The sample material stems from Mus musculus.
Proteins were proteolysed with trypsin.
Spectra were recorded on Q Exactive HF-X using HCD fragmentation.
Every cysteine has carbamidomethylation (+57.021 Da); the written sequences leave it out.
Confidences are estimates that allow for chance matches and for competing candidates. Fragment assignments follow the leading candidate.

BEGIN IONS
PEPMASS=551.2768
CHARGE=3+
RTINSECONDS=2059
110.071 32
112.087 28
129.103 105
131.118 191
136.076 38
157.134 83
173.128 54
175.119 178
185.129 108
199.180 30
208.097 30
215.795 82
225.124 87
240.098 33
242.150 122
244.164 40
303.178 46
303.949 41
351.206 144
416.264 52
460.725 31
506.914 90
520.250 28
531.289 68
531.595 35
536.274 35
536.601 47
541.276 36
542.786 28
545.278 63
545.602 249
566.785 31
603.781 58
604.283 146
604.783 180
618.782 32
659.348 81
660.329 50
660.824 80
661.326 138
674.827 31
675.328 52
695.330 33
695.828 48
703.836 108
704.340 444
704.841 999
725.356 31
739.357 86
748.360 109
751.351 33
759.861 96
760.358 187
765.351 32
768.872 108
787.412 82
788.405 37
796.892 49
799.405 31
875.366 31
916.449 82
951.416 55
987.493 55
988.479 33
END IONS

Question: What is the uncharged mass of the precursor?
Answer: 1650.809 Da, where the mass equals 3 times (m/z − 1.00728).

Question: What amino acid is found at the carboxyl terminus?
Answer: Arginine (R)

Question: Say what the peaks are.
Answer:
  175.12 y1 +R
  303.18 y2 +Q
  416.26 y3 +I
  351.21 y5^2 +RE
  566.79 y10^2
  674.83 y12^2 +SE
  748.36 y13^2 +F
  520.25 b4
  765.35 b7 +GTS
  951.42 b9 +AD
  618.78 b11^2 +RE
  675.33 b12^2 +I
  739.36 b13^2 +Q
  799.41 y6-17
  545.28 precursor-18^3
  545.60 precursor-17^3
  112.09 imm(R-17)

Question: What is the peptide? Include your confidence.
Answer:
#1 RFSEGTSADREIQR (99%)